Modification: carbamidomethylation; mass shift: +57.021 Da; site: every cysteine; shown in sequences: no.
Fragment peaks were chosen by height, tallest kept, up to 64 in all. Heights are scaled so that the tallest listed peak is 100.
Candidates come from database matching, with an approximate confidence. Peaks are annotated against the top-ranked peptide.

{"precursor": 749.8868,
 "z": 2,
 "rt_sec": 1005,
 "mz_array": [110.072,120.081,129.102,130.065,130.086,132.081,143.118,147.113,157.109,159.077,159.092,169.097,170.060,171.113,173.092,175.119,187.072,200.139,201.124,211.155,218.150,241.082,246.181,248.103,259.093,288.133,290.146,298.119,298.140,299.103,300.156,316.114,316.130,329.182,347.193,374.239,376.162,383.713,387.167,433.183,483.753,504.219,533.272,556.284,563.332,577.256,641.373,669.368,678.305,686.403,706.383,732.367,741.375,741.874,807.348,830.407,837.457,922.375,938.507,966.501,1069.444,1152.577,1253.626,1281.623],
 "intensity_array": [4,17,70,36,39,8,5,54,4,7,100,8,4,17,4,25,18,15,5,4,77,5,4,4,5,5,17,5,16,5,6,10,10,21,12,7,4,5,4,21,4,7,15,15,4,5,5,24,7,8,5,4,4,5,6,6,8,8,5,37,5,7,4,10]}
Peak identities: 129.102 y1-H2O, 130.086 y1-NH3, 147.113 y1, 159.077 int. GE-CO, 159.092 imm. W, 169.097 int. PA, 187.072 int. GE, 200.139 y2-H2O, 201.124 y2-NH3, 218.150 y2, 288.133 int. EW-CO, 298.119 int. EW-H2O, 298.140 int. PAE, 300.156 int. GEL, 316.130 int. EW, 329.182 y3-H2O, 347.193 y3, 383.713 b7++, 387.167 int. AEW, 483.753 b9++, 533.272 y4, 556.284 b5, 641.373 a6, 669.368 b6, 741.375 prec-NH3++, 741.874 prec-NH3++ isotope, 830.407 y7, 837.457 b8, 938.507 a9, 966.501 b9, 1152.577 b10, 1253.626 a11, 1281.623 b11
Proposed sequence: RVNGELPAEWEAK (prob. 99%)
Calculated mass: 1497.7576 Da | Precursor mass error: +1.0 ppm | Backbone bonds with an ion: 8 of 12 | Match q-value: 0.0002 | From protein: Transketolase (tkt, A0A7U6FQ80) | Taxon: Vibrio anguillarum | Measured neutral mass: 1497.759 Da | Order not fixed by the main ion series: R1-E5

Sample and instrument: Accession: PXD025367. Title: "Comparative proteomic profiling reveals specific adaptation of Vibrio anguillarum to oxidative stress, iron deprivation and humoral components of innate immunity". Species of origin: Vibrio anguillarum. Cleavage enzyme: trypsin. Recorded with HCD fragmentation (instrument: Q Exactive).